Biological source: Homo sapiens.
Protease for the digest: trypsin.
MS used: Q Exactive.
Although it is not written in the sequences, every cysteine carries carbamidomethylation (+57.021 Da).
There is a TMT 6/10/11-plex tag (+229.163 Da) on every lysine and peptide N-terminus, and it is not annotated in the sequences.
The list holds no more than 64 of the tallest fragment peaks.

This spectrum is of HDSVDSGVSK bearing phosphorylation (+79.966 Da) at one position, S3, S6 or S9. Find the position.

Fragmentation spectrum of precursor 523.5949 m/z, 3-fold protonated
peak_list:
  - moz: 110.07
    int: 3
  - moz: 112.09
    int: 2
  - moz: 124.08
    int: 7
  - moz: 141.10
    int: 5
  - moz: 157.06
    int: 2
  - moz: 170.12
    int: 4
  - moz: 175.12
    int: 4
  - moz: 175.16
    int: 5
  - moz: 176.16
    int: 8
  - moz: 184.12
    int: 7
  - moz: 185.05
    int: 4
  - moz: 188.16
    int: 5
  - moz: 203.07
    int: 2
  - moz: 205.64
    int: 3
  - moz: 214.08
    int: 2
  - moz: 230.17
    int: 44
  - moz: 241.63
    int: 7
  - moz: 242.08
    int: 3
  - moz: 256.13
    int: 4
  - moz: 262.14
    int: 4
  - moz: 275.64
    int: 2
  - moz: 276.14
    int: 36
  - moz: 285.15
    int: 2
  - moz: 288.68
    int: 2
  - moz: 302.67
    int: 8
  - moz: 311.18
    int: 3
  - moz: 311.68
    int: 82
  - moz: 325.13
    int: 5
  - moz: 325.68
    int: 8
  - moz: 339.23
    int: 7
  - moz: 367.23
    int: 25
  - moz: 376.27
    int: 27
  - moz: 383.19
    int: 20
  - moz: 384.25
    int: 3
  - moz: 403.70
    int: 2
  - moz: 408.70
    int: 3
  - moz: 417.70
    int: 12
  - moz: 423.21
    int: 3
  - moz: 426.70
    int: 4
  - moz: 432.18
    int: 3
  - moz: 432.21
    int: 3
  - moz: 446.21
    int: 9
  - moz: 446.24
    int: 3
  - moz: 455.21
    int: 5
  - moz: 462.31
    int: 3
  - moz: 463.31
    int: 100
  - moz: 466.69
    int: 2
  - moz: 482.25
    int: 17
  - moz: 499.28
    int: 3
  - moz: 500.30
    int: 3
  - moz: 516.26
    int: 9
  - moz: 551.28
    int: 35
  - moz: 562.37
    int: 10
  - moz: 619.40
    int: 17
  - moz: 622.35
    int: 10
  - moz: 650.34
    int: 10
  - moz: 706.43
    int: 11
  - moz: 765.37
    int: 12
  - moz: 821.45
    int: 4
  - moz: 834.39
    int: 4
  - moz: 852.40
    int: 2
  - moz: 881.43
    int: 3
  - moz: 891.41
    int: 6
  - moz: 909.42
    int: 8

With the modification on S3 there is a fit to b(3)++ at 325.13, y(5) at 706.43 and y(6) at 821.45; with it on S6 there is not. Supporting ion data: y(2) at 463.31, y(4) at 619.40 and y(5) at 706.43. Fit: S3, not S9. The modified site is S3, giving HDS[Phospho]VDSGVSK.

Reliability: 0.99
Peak assignments: 110.07 is imm(H), 184.12 is b(1)++, 185.05 is int. DS-H2O, 203.07 is int. DS, 230.17 is intact tag, 241.63 is b(2)++, 276.14 is b(3)-H3PO4++, 325.13 is b(3)++, 325.68 is b(4)-H3PO4++, 339.23 is a(1), 367.23 is b(1), 376.27 is y(1), 383.19 is b(5)-H3PO4++, 426.70 is b(6)-H3PO4++, 432.18 is b(5)++, 455.21 is b(7)-H3PO4++, 463.31 is y(2), 466.69 is b(6)-H2O++, 482.25 is b(2), 551.28 is b(3)-H3PO4, 562.37 is y(3), 619.40 is y(4), 650.34 is b(4)-H3PO4, 706.43 is y(5), 765.37 is b(5)-H3PO4, 821.45 is y(6), 852.40 is b(6)-H3PO4, 909.42 is b(7)-H3PO4